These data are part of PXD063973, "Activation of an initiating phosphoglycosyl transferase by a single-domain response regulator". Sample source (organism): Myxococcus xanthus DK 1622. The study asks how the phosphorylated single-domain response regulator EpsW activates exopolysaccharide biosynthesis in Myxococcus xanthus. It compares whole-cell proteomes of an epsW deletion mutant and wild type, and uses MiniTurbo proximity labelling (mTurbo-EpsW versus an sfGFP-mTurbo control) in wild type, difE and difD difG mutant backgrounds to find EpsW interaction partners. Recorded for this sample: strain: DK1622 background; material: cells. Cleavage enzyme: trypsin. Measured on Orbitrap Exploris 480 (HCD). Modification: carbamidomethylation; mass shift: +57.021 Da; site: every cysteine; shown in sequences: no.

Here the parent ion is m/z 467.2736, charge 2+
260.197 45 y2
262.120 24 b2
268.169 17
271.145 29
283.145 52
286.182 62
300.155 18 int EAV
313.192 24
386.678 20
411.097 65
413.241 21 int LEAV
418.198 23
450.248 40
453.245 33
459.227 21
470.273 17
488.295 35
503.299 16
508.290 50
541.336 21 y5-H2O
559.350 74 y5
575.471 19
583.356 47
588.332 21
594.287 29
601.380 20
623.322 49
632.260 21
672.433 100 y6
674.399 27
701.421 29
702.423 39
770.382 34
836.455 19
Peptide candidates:
* NFLEAVIK	fairly confident
Mass error: -0.5 ppm; Source protein: Methionine synthase (metH, Q1DAW7); Residues the ladder does not order: N1-F2, E4-V6, I7-K8
Looks chimeric with: KGLGNILLEQALK (3+), giving 470.273: b5 | 583.356: b6 | 588.332: y5 | 701.421: y6